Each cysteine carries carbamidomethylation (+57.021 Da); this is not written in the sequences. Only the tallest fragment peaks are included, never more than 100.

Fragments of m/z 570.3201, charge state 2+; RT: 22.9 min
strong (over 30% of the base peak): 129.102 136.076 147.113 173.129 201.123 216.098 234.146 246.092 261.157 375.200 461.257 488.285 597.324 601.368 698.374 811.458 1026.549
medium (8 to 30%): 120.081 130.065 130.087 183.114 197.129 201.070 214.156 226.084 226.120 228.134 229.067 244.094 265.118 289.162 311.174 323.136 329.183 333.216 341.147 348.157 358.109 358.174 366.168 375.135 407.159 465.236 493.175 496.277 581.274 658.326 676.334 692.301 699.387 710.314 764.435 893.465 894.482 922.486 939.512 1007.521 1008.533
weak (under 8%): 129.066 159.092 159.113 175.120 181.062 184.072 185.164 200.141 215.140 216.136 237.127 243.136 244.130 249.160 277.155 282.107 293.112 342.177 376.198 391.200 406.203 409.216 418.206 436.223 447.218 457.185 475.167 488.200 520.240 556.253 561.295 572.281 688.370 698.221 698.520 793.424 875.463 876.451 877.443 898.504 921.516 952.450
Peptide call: ISQITTYVSK (firm, 99%)
Formula: C51H86N12O17; Theoretical neutral mass: 1138.6234 Da; Intensity explained: 52%; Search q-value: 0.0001; Order not fixed by the main ion series: none
Interpreted peaks: 147.11 y1+; 234.15 y2+; 333.22 y3+; 496.28 y4+; 597.32 y5+; 698.37 y6+; 811.46 y7+; 939.51 y8+; 1026.55 y9+; 201.12 b2+; 329.18 b3+; 129.10 y1-H2O+; 130.09 y1-NH3+; 216.14 y2-H2O+; 922.49 y8-NH3+; 461.26 y8-H2O++; 1008.53 y9-H2O+; 183.11 b2-H2O+; 311.17 b3-H2O+; 173.13 a2+; 197.13 int IT-H2O; 215.14 int IT; 216.10 int SQ; 265.12 int TY; 348.16 int TTY-H2O; 366.17 int TTY; 465.24 int TTYV; 136.08 imm Y

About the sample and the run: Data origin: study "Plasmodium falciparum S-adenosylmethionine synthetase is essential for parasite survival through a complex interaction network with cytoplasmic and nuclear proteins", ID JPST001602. Recorded for this sample: organism: Plasmodium falciparum; strain: NF54; extract: streptavidin pull-down of biotinylated proteins; method: nanoLC-MS/MS Orbitrap Exploris 480 DDA positive mode. Enzymatic digestion was performed using trypsin. Fragmentation was carried out by HCD.